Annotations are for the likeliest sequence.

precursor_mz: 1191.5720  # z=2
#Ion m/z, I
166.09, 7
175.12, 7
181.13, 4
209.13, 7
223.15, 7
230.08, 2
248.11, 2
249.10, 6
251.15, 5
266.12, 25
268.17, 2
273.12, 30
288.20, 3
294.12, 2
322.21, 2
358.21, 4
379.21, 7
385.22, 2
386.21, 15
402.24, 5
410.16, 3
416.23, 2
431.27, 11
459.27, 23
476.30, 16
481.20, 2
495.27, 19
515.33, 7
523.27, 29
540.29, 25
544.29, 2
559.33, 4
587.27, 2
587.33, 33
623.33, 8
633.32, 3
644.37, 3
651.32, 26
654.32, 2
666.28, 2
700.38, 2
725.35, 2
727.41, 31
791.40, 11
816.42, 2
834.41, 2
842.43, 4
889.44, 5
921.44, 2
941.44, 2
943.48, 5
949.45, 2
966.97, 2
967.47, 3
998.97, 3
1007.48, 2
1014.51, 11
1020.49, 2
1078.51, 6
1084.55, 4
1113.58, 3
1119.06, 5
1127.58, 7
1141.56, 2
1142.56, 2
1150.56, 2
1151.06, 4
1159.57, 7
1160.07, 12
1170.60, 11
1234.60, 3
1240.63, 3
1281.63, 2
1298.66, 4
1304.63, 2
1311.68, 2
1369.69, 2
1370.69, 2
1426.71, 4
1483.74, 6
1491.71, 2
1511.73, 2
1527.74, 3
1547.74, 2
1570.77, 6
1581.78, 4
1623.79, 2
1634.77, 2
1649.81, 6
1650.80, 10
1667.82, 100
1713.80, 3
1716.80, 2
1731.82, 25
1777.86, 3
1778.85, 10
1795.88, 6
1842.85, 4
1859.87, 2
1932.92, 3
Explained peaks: y1 (175.12) | b2 (273.12) | y2 (288.20) | a3 (358.21) | IHQ internal (379.21) | y3-NH3 (385.22) | b3 (386.21) | y3 (402.24) | a4 (495.27) | y4 (515.33) | b4 (523.27) | a5 (623.33) | b5-H2O (633.32) | y5 (644.37) | b5 (651.32) | y6-CH4SO (727.41) | y6 (791.40) | y7-CH4SO (842.43) | y18-H2O 2+ (921.44) | y8-CH4SO (943.48) | b9 (949.45) | y19-CH4SO 2+ (966.97) | y19-CH4SO 2+ iso1 (967.47) | y19 2+ (998.97) | y8 (1007.48) | y9-CH4SO (1014.51) | b10 (1020.49) | y9 (1078.51) | y10-CH4SO (1113.58) | y10-H2O (1159.57) | y11-CH4SO (1170.60) | y11 (1234.60) | y12-CH4SO (1298.66) | b13 (1304.63) | y13-CH4SO (1369.69) | y13-CH4SO iso1 (1370.69) | y14-CH4SO (1426.71) | y15-CH4SO (1483.74) | y15 (1547.74) | y16-CH4SO (1570.77) | y16 (1634.77) | y17-CH4SO (1667.82) | y17-H2O (1713.80) | y17 (1731.82) | y18-CH4SO (1795.88) | y18-NH3 (1842.85) | y18 (1859.87)
Rank 1: (+42.01)-VMIHQPSGGAQGVATDM(+15.99)EINLR, probability 85%
PTMs: acetylation on the N-terminus and oxidation on M17
Theoretical neutral mass: 2381.1468 Da
Cleavages seen: 17 of 21
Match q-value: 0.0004
From protein: ATP-dependent Clp protease proteolytic subunit (clpP, A5FJ87)
Position in protein: 151-172
Precursor neutral mass: 2381.129 Da
Order not fixed by the main ion series: V1-M2, G12-V13, T15-D16

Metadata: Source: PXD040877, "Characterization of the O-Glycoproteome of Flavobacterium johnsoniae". Source species: Flavobacterium johnsoniae UW101. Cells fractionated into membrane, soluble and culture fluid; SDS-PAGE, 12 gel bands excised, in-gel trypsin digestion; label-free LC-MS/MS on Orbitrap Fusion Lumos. Conditions of this sample: strain: UW101; material: soluble fraction; extract: SDS-PAGE gel bands, trypsin digest. Peptides were generated by digestion with trypsin. The measurements were made on Orbitrap Fusion Lumos.